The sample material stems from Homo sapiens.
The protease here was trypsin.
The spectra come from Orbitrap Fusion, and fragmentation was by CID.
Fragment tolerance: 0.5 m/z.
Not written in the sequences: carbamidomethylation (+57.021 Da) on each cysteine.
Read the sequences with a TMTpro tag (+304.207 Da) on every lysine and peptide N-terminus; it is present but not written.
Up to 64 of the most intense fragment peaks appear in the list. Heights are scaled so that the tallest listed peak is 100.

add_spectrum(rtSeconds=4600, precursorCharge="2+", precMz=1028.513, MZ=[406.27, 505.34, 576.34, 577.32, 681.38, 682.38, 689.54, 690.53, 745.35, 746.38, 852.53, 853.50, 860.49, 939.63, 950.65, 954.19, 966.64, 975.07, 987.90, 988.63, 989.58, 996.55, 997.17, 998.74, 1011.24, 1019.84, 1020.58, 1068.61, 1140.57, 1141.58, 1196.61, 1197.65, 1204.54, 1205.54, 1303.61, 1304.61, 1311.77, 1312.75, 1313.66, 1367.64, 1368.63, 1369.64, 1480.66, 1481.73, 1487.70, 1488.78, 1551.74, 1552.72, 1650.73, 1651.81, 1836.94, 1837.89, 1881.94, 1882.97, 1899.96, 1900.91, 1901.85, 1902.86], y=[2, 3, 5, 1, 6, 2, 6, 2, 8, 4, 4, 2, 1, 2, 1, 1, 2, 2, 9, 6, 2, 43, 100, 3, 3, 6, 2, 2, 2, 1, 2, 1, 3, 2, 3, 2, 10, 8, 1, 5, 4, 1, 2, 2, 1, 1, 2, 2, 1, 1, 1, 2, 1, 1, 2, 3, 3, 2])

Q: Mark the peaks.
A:
745.35: y6
988.63: y8
1204.54: y10
1367.64: y11
406.27: b1
505.34: b2
576.34: b3
689.54: b4
852.53: b5
1068.61: b7
1311.77: b9
1881.94: b14
577.32: b3+i
690.53: b4+i
746.38: y6+i
853.50: b5+i
989.58: y8+i
1205.54: y10+i
1312.75: b9+i
1368.63: y11+i
1882.97: b14+i

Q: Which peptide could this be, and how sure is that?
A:
* TVAIYSEQDTGQM[Oxidation]HR (almost certain)

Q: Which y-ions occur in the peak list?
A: y6, y8, y10 and y11.